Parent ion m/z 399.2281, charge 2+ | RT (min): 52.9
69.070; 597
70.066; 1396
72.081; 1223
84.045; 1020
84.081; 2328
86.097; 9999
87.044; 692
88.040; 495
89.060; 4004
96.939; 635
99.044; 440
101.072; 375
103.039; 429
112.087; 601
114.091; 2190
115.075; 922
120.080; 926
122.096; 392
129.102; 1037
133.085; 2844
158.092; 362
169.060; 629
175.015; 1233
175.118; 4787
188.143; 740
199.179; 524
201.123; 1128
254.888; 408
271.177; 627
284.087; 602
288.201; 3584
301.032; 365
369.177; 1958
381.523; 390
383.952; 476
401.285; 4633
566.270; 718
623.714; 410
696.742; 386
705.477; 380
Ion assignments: 175.118: y1 +R; 288.201: y2 +I; 401.285: y3 +L; 169.060: b2 +(-17.03)-QG; 284.087: b3 +D; 158.092: y1-NH3; 271.177: y2-NH3; 84.045: a1; 86.097: Imm-L/I; 88.040: Imm-D; 101.072: Imm-Q; 112.087: Imm-R-NH3
Candidate: (-17.03)-QGDILIR - 98%
Elemental formula: C35H60N10O11
Monoisotopic mass: 796.4443 Da
Intensity explained: 49%
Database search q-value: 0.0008
Protein match: UDP-glucose 4-epimerase (capD, A0A0K2GG11)
Location: 221-227
Stretches of unproven order: Q1-G2

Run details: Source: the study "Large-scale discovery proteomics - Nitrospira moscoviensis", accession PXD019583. Source species: Nitrospira moscoviensis. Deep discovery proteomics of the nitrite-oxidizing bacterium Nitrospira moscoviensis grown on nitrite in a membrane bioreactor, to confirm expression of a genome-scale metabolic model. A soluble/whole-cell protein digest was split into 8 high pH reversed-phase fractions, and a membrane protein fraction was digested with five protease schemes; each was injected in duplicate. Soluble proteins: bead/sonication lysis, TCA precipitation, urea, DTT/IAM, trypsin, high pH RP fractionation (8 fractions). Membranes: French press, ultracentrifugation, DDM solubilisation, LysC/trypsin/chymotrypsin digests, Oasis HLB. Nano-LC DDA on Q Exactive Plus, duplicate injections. Conditions of this sample: run type: fraction series; strain: M-1; genome: NZ_CP011801.1; material: cells; medium: NOB mineral salts medium with nitrite; setting: membrane bioreactor, steady state; extract: soluble protein fraction, high pH reversed-phase fractionated; fraction: high pH fraction 3. The digest was prepared with trypsin.